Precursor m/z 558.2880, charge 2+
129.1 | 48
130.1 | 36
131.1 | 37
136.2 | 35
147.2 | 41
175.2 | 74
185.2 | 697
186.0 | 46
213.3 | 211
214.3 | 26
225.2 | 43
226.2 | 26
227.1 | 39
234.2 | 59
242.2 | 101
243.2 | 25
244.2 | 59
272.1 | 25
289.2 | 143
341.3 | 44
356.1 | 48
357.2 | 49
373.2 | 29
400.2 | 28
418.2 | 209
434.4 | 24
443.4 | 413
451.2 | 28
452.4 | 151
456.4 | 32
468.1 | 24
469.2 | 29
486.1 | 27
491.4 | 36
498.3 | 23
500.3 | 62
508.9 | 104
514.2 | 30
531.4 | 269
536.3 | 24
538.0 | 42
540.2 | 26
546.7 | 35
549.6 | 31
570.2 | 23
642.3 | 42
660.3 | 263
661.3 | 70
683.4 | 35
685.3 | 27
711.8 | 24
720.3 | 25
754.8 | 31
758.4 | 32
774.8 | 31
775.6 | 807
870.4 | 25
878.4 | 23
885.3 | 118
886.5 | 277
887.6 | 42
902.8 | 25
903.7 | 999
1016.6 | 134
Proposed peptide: VLQDELENR
Reliability: near certain
Mods: none; Formula: C46H78N14O18; Calculated mass: 1114.5619 Da; Precursor error: -0.4 ppm; Share of listed intensity explained: 76%; Bond coverage: 8 of 8; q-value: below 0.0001; From protein: Centrosomal protein of 112 kDa (CEP112, Q8N8E3); Species: Homo sapiens; Precursor neutral mass: 1114.561 Da; Stretches of unproven order: none
Peak identities:
175.2: y1
185.2: a2
213.3: b2
289.2: y2
341.3: b3
400.2: y3-H2O
418.2: y3
443.4: y7-H2O++
452.4: y7++
456.4: b4
508.9: y8++
531.4: y4
642.3: y5-H2O
660.3: y5
661.3: y5 iso1
758.4: y6-NH3
775.6: y6
886.5: y7-NH3
887.6: y7-NH3 iso1
903.7: y7
1016.6: y8

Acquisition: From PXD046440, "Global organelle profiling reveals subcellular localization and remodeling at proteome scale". Organisms in this study: Homo sapiens and Human coronavirus OC43. Conditions of this sample: strain: HEK293; material: cells. Digest: trypsin. Acquisition: HCD on Orbitrap Fusion Lumos. Expect fragment mass errors of up to 0.5 m/z.